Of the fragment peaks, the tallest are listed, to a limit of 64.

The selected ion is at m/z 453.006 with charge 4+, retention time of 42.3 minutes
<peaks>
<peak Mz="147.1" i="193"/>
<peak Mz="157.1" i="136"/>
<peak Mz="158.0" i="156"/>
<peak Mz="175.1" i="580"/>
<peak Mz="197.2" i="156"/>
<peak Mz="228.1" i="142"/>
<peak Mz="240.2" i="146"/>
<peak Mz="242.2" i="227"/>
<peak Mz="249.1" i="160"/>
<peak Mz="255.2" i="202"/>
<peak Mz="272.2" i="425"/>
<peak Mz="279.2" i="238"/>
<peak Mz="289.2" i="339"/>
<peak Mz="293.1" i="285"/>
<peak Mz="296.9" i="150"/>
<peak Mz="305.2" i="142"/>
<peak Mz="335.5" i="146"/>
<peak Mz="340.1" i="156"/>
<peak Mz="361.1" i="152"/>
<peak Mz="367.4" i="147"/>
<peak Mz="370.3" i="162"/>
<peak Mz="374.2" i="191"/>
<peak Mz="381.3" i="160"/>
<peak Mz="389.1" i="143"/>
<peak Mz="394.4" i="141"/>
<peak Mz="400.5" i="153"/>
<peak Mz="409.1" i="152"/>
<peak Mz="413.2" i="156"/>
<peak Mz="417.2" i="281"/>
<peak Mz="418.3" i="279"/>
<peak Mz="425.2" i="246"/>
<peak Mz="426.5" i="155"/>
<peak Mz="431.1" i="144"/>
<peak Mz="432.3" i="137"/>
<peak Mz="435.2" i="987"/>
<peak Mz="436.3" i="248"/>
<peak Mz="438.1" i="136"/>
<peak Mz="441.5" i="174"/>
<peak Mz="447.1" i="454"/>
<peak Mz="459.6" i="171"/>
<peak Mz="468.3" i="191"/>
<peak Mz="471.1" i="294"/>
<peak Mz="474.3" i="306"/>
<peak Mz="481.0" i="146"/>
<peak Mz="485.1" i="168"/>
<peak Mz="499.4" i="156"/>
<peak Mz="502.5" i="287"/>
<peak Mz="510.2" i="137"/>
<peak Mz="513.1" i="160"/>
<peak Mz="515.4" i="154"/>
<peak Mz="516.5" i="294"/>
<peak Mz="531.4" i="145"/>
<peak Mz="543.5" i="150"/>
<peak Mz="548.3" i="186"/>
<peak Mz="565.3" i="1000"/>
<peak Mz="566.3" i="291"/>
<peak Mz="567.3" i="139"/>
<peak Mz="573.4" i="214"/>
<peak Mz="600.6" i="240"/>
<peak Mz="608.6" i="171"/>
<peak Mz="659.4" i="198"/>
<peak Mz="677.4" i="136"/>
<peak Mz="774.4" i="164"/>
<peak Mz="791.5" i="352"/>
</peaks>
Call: LKQQKYEINVLYNR
Probability: 99%
Molecular formula: C82H133N23O23; Theoretical neutral mass: 1807.9945 Da; Share of listed intensity explained: 33%; Protein: Troponin T, slow skeletal muscle (Tnnt1, O88346); Taxon: Mus musculus; Precursor neutral mass: 1807.995 Da
Identified fragments: 175.1 y1; 289.2 y2; 565.3 y4; 242.2 b2; 370.3 b3; 516.5 b8²⁺; 573.4 b9²⁺; 272.2 y2-NH3; 435.2 y3-NH3; 436.3 y3-NH3 M+1; 566.3 y4 M+1

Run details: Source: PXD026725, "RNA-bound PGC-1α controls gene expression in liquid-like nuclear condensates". Taxonomy: Mus musculus. The study asks how the C-terminal domain of the transcriptional coactivator PGC-1α binds RNA and assembles protein complexes in muscle cells. Recombinant His-tagged PGC-1α CTD was used to pull down interacting proteins from C2C12 myotube nuclear extracts, with or without RNase treatment, against no-bait controls; TMT proteomics was also performed. Peptides were generated by digestion with trypsin. Low-resolution MS/MS; allow 0.5 m/z on fragment masses.